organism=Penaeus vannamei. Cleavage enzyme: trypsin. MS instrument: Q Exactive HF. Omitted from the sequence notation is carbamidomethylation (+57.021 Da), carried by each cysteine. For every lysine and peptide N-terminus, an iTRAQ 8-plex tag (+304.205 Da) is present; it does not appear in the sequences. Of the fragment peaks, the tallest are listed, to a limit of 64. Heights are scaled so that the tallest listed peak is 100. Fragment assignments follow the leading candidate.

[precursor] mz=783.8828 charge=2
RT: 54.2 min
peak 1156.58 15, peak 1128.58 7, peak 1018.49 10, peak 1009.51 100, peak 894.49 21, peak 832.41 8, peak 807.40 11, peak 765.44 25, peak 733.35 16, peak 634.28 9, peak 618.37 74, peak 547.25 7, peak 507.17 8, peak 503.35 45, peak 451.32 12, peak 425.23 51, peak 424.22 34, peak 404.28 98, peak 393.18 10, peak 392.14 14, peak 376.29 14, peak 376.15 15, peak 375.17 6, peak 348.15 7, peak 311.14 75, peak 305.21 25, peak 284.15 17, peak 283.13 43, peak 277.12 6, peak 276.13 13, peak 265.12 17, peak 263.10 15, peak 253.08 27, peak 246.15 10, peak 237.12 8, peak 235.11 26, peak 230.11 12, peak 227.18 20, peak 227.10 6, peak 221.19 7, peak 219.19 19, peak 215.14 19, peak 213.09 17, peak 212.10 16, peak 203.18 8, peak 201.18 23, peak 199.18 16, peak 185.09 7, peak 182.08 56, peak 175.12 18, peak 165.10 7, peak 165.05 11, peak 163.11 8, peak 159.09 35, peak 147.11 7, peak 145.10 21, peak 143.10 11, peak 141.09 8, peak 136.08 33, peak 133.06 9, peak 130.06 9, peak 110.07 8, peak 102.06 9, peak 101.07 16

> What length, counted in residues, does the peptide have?
The peptide has 10 residues.

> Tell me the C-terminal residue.
Tyrosine, i.e. Y.

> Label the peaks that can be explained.
1009.51 [b6]; 404.28 [b1]; 618.37 [b3]; 182.08 [y1]; 503.35 [b2]; 283.13 [y2]; 136.08 [immonium Y]; 235.11 [int DF-CO]; 765.44 [b4]; 894.49 [b5]; 265.12 [y2-H2O]; 212.10 [int QT-H2O]; 101.07 [immonium Q]; 1156.58 [b7]; 263.10 [int DF]; 392.14 [int DFE]; 376.29 [a1]; 276.13 [int FQ]; 230.11 [int QT]; 393.18 [y3-H2O]; 102.06 [immonium E]; 507.17 [int DFED]; 1128.58 [a7]; 277.12 [int FE]

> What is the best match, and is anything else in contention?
{"VVDFEDFQTY": "99%"}

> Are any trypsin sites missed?
Missed sites: 0.

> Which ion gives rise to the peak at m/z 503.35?
The ion b2 gives the peak at m/z 503.35; it corresponds to the first 2 residues (VV), charge 1+.

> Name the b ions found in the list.
b1, b2, b3, b4, b5, b6 and b7.

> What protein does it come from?
Fibronectin type-III domain-containing protein (C7M84_009145, A0A3R7PHX2), residues 1172 to 1181.